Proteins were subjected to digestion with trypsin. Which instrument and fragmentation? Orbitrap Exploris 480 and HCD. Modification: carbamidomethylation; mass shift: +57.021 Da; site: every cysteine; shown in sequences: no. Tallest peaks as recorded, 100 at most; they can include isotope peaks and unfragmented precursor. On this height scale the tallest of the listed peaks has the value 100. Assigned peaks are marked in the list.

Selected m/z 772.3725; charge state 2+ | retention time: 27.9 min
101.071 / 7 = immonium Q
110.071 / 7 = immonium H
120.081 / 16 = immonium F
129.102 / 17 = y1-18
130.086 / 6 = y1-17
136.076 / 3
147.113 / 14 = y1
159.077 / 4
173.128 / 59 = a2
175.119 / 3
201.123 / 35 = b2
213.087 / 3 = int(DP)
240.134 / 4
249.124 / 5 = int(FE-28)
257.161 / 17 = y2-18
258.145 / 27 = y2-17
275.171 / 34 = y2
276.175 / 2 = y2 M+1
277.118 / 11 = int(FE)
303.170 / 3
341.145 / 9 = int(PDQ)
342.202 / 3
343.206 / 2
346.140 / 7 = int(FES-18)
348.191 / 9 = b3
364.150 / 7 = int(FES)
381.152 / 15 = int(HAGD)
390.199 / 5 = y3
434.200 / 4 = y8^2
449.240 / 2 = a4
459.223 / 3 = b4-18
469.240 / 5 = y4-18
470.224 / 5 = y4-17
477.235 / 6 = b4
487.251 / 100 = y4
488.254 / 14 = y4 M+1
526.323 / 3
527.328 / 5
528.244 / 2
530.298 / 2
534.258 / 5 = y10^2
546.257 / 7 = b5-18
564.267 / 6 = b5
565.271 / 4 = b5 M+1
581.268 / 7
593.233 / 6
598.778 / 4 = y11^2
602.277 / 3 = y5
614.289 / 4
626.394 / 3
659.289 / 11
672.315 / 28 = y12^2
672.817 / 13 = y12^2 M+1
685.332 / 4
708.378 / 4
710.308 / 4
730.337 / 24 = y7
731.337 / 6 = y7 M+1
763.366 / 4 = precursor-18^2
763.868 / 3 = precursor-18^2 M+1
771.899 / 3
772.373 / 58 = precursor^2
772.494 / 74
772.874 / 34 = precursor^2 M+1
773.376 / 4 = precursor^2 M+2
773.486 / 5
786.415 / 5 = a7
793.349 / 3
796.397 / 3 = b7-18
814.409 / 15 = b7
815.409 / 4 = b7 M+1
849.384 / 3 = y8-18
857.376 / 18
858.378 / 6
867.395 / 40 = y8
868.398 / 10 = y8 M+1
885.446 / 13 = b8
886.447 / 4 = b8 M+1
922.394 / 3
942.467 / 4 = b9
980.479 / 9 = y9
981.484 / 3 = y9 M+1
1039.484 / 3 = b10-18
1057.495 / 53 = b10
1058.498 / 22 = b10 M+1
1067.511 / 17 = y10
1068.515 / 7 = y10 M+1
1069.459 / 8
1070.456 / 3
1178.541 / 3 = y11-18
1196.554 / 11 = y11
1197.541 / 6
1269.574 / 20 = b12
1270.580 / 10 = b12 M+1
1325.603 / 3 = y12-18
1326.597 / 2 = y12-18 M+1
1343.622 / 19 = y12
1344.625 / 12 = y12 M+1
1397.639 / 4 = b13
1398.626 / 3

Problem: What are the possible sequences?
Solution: TVFESIHAGDPDQK
Probability: 0.99
Could also be: none close